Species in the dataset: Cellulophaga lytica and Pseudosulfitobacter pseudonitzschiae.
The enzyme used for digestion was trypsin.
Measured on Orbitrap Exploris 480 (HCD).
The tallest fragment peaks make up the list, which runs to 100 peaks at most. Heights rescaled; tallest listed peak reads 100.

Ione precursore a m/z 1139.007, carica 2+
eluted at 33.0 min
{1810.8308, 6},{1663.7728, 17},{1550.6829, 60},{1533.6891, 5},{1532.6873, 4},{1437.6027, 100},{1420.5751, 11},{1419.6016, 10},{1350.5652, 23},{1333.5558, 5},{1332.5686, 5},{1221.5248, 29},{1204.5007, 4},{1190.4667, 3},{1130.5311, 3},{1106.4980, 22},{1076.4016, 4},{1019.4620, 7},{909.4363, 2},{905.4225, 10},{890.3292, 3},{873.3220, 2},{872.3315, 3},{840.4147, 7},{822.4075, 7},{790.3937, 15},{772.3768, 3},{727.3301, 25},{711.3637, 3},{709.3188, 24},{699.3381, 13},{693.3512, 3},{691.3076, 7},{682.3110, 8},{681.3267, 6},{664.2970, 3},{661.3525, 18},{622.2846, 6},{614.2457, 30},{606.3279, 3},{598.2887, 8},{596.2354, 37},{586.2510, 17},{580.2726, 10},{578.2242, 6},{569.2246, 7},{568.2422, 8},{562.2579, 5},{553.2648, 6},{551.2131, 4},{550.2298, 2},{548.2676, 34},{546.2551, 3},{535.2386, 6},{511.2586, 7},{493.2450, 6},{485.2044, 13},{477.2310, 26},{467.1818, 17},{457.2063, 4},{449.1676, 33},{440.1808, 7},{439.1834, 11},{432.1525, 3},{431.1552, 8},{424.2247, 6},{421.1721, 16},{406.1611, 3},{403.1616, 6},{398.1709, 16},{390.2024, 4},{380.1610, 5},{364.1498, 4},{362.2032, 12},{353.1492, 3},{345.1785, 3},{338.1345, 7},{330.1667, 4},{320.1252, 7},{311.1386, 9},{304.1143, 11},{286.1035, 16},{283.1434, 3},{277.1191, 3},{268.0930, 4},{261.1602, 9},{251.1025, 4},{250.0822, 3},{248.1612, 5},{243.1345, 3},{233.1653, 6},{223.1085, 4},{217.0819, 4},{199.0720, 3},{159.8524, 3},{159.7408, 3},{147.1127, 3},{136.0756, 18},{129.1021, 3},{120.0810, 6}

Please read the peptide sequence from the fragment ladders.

Precursor record: m/z 1139.007 | charge 2+ | neutral mass 2275.999 Da.

Take water plus a proton (19.018) as the start and read the y series from the C-terminus:
y1 147.1127: +128.0949 = K
y2 248.1612: +101.0485 = T
y3 362.2032: +114.0420 = N
y4 477.2310: +115.0278 = D
y5 548.2676: +71.0366 = A
y6 661.3525: +113.0849 = L/I
y7 790.3937: +129.0412 = E
y8 905.4225: +115.0288 = D
y9 1019.4620: +114.0395 = N
y10 1106.4980: +87.0360 = S
y11 1221.5248: +115.0268 = D
y12 1350.5652: +129.0404 = E
y13 1437.6027: +87.0375 = S
y14 1550.6829: +113.0802 = L/I
y15 1663.7728: +113.0899 = L/I
y16 1810.8308: +147.0580 = F
From: last y ion; to: whole peptide (MH+); difference: 466.18 = a gap of unknown composition

Starting from a proton (1.007), the b series reads from the N-terminus:
b2 217.0819: +216.0746 = a gap that could be C + L/I, or D + T, or E + S
b3 304.1143: +87.0324 = S
b4 467.1818: +163.0675 = Y
b5 614.2457: +147.0639 = F
b6 727.3301: +113.0844 = L/I
b7 840.4147: +113.0846 = L/I

Reading, N- to C-terminus: [216.0746 Da]SYFLLSEDSNDELADNTK (unresolved stretches are given as masses). Each L may be isoleucine.

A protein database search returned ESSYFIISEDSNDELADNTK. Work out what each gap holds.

The gap of 216.0746 is ES, calculated 216.075.
Total: 2275.997 Da calculated, 2275.999 Da from the precursor.

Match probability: 99%
Assignments:
120.0810 → immonium F
129.1021 → y1-H2O
136.0756 → immonium Y
147.1127 → y1
199.0720 → b2-H2O
217.0819 → b2
223.1085 → internal SY-CO
233.1653 → internal FI-CO
243.1345 → internal EL
248.1612 → y2
251.1025 → internal SY
261.1602 → internal FI
283.1434 → internal YF-CO
286.1035 → b3-H2O
304.1143 → b3
311.1386 → internal YF
320.1252 → internal SSY-H2O
330.1667 → internal ISE
338.1345 → internal SSY
345.1785 → y3-NH3
362.2032 → y3
380.1610 → internal SYF-H2O
398.1709 → internal SYF
424.2247 → internal YFI
439.1834 → a4
449.1676 → b4-H2O
467.1818 → b4
477.2310 → y4
485.2044 → internal SSYF
511.2586 → internal SYFI
548.2676 → y5
586.2510 → a5
596.2354 → b5-H2O
614.2457 → b5
661.3525 → y6
699.3381 → a6
709.3188 → b6-H2O
727.3301 → b6
772.3768 → y7-H2O
790.3937 → y7
822.4075 → b7-H2O
840.4147 → b7
905.4225 → y8
909.4363 → b8-H2O
1019.4620 → y9
1106.4980 → y10
1204.5007 → y11-NH3
1221.5248 → y11
1350.5652 → y12
1420.5751 → y13-NH3
1437.6027 → y13
1550.6829 → y14
1663.7728 → y15
1810.8308 → y16